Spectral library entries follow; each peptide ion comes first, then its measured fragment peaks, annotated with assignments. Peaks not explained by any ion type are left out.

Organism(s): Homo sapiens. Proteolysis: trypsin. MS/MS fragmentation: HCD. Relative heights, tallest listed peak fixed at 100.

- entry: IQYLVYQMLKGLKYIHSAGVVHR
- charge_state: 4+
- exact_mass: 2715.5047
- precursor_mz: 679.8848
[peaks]
110.072 <13.9> [imm(H)], 136.076 <39.6> [imm(Y)], 175.120 <22.2> [y1]
225.124 <34.6> [b2-NH3], 242.151 <94.1> [b2], 249.160 <42.8> [internal YL-CO]
277.155 <57.6> [internal YL], 292.130 <23.8> [internal QY], 376.224 <21.6> [internal YLV]
388.189 <11.9> [b3-NH3], 391.198 <10.0> [internal VYQ], 405.213 <30.8> [b3]
411.247 <9.2> [y3], 422.732 <11.9> [y8-H2O++], 423.172 <7.7> [internal YQM]
431.737 <38.2> [y8++], 488.276 <8.5> [y9++], 567.339 <25.7> [y5]
569.813 <10.1> [y10++], 638.375 <27.5> [y6], 646.370 <7.9> [y17+++]
700.725 <31.9> [y18+++], 701.058 <45.6> [y18+++ iso1], 718.912 <41.6> [y13++]
725.407 <77.7> [y7], 733.751 <29.9> [y19+++], 734.082 <48.4> [y19+++ iso1]
771.446 <31.5> [y20+++], 782.959 <23.7> [y14++], 825.798 <100.0> [y21+++]
839.506 <21.5> [y15++], 862.468 <63.7> [y8], 905.022 <31.1> [y16++]
960.539 <12.7> [y17-NH3++], 969.048 <14.2> [y17++], 969.554 <19.3> [y17++ iso1]
975.554 <16.4> [y9], 1050.587 <42.0> [y18++], 1100.121 <24.3> [y19++]
1138.610 <19.3> [y10], 1266.714 <7.4> [y11], 1436.826 <9.2> [y13]
Conf.: secure